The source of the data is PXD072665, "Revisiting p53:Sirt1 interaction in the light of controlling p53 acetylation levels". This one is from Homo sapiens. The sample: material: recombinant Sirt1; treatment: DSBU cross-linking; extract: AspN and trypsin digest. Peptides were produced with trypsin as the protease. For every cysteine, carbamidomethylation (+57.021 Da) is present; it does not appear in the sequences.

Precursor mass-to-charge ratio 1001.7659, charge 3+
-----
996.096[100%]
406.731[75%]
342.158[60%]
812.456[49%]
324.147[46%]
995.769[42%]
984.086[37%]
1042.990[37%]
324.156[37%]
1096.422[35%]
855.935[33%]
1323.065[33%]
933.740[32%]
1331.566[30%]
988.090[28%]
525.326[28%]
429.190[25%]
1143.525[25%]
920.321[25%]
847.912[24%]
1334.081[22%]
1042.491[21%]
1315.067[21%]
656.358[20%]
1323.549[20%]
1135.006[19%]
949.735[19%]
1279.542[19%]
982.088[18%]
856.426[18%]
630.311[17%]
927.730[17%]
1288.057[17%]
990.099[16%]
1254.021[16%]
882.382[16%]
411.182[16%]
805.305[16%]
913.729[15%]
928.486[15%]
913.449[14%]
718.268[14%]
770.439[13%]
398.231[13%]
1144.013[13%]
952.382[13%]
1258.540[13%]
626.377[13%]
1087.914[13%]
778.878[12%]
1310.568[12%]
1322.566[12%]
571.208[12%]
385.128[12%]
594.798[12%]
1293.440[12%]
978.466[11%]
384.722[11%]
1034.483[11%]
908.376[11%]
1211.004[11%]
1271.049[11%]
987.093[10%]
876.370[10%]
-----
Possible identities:
* GFHSCESDEEDRASHASSSDWTPRPR: high, 90%
Formula: C122H179N41O47S
Theoretical neutral mass: 3002.2598 Da
Bonds covered: 13 of 25
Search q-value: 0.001
Organism: Homo sapiens
Identified fragments: 324.15 -> b3-H2O; 342.16 -> b3; 385.13 -> int(HSC); 406.73 -> y6++; 411.18 -> b4-H2O; 429.19 -> b4; 525.33 -> y4; 571.21 -> b5-H2O; 594.80 -> y10++; 626.38 -> y5; 630.31 -> y11++; 718.27 -> b6; 805.31 -> b7; 812.46 -> y6; 855.94 -> y15++; 908.38 -> b16++; 913.45 -> y16++; 920.32 -> b8; 933.74 -> y24+++; 995.77 -> precursor-H2O+++; 996.10 -> precursor-NH3+++; 1042.49 -> y18++; 1042.99 -> y18++ iso1; 1087.91 -> b20-NH3++; 1096.42 -> b20++; 1135.01 -> y20-NH3++; 1143.53 -> y20++; 1279.54 -> y22-NH3++; 1288.06 -> y22++; 1293.44 -> b11; 1322.57 -> y23-H2O++; 1323.07 -> y23-NH3++; 1331.57 -> y23++